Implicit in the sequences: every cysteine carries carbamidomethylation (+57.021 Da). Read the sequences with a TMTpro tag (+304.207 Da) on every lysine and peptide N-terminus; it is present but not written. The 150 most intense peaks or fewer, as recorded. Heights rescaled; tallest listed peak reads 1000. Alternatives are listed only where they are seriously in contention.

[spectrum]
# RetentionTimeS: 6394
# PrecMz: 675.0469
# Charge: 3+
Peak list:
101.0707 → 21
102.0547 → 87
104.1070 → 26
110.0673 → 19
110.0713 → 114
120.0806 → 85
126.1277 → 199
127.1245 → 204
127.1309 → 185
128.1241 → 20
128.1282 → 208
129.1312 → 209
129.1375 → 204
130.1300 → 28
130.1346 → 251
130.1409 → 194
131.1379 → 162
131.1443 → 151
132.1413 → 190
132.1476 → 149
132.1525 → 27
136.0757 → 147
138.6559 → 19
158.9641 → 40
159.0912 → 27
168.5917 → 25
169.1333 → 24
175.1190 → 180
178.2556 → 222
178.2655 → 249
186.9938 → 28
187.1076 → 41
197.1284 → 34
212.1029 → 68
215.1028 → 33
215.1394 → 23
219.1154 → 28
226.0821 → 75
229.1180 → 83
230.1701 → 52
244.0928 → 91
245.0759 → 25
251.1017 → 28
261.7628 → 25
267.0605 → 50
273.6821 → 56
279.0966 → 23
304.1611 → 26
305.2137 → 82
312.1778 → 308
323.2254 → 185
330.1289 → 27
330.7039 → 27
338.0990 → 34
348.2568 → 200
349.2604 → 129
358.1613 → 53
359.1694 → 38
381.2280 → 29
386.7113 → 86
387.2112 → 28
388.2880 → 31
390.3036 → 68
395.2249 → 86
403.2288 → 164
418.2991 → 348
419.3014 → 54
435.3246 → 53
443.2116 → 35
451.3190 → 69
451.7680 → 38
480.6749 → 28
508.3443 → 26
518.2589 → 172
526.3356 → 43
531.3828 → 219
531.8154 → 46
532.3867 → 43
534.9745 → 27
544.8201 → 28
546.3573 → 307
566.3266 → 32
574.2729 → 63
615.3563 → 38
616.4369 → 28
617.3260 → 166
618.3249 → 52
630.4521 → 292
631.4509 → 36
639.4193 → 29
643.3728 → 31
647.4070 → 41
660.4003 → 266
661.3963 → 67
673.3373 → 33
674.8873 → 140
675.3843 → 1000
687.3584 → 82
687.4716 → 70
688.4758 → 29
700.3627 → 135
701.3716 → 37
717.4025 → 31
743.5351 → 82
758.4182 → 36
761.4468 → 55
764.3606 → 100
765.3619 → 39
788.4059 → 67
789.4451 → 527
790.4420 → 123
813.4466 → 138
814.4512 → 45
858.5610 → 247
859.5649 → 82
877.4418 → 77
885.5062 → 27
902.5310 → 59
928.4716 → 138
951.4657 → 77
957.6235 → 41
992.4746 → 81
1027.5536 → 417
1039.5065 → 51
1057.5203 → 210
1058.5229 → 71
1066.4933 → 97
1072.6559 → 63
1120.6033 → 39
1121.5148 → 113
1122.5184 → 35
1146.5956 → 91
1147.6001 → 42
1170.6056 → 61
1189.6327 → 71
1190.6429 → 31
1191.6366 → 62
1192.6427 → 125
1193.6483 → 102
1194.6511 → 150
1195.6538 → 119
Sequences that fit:
1) LLVLDVDYTLFDHR 0.99
Modified residues: only the fixed ones
Elemental formula: C88[13C]7H148N20[15N]2O26
Mass error: +3.9 ppm
Bond coverage: 12 of 13
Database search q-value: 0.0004
Order not fixed by the main ion series: F11-D12
Ions assigned: H immonium = 110.07, F immonium = 120.08, reporter ion = 126.13, reporter ion = 127.12, reporter ion = 127.13, reporter ion = 128.12, reporter ion = 128.13, reporter ion = 129.13, reporter ion = 129.14, reporter ion = 130.13, reporter ion = 130.13, reporter ion = 130.14, reporter ion = 131.14, reporter ion = 131.14, reporter ion = 132.14, reporter ion = 132.15, reporter ion = 132.15, Y immonium = 136.08, y1 = 175.12, intact tag = 305.21, y2 = 312.18, internal DVD = 330.13, a1 = 390.30, b1 = 418.30, b1 isotope = 419.30, internal LDVD = 443.21, b2 = 531.38, b2 isotope = 532.39, y4 = 574.27, b3 = 630.45, b3 isotope = 631.45, y5 = 687.36, b4 = 743.54, y6 = 788.41, b5 = 858.56, b5 isotope = 859.56, y7 = 951.47, b6 = 957.62, y8 = 1066.49, b7 = 1072.66
Likely interfering peptide: LQNEIEDLM(ox)VDVER, 3+, precursor 675.02. Ions: y2 = 304.16, y3 = 403.23, y4 = 518.26, b2 = 546.36, y5 = 617.33, b3 = 660.40, y6 = 764.36, b4 = 789.45, y7 = 877.44, b5 = 902.53, y8 = 992.47, y9 = 1121.51, b7 = 1146.60

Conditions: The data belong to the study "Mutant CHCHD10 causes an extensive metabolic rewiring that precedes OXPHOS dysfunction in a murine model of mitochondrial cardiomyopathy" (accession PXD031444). Material from Mus musculus was analysed. Experimental condition: material: heart. Protease used: trypsin. Instrument used: Orbitrap Fusion Lumos. Fragmentation used: HCD.